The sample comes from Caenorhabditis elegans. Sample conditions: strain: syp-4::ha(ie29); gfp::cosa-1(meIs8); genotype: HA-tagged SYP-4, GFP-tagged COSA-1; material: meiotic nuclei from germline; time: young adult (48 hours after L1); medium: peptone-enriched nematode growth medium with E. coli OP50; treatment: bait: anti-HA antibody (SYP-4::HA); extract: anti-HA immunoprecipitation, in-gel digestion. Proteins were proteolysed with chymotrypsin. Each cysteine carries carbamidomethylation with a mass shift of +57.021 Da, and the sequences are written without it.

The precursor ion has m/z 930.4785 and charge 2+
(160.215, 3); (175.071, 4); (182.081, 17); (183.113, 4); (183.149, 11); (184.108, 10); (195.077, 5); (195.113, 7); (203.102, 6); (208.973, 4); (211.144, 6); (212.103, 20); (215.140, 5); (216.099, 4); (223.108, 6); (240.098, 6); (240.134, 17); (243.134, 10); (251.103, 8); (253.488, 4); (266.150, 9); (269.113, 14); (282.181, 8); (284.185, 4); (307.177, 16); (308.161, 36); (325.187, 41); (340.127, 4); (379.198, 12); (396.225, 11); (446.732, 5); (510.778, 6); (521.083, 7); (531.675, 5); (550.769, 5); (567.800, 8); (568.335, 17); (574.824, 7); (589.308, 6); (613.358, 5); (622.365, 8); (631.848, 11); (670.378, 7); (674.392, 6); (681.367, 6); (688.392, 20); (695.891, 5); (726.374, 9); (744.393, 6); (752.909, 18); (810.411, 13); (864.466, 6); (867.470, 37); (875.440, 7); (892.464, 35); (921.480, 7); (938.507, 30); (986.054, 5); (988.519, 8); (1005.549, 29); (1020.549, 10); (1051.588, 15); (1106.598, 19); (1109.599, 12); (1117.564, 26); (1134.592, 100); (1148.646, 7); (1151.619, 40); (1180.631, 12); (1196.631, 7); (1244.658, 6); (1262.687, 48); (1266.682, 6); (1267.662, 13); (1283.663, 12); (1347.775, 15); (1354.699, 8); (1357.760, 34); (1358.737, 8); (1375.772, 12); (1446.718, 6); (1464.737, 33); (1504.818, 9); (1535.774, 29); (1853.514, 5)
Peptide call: NPIAPRNEIEKIESSY - confident
Modifications: none
Explained intensity: 65%
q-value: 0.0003
Measured neutral mass: 1858.942 Da
What each peak is: int SS 175.071, y1 182.081, int PI-CO 183.149, a2 184.108, b2-NH3 195.077, int PI 211.144, b2 212.103, int EI-CO 215.140, int EI 243.134, y2-H2O 251.103, y2 269.113, int PIA 282.181, b3-H2O 307.177, b3-NH3 308.161, b3 325.187, b4-NH3 379.198, b4 396.225, b8++ 446.732, b10++ 567.800, b11++ 631.848, b12++ 688.392, y6 726.374, b13-NH3++ 744.393, b13++ 752.909, a8 864.466, b8-NH3 875.440, b8 892.464, prec-H2O++ 921.480, b9-NH3 988.519, b9 1005.549, a10 1106.598, b10-NH3 1117.564, b10 1134.592, b11 1262.687, a12 1347.775, b12-H2O 1357.760, b12-NH3 1358.737, b12 1375.772, y12-H2O 1446.718, y12 1464.737, b13 1504.818, y13 1535.774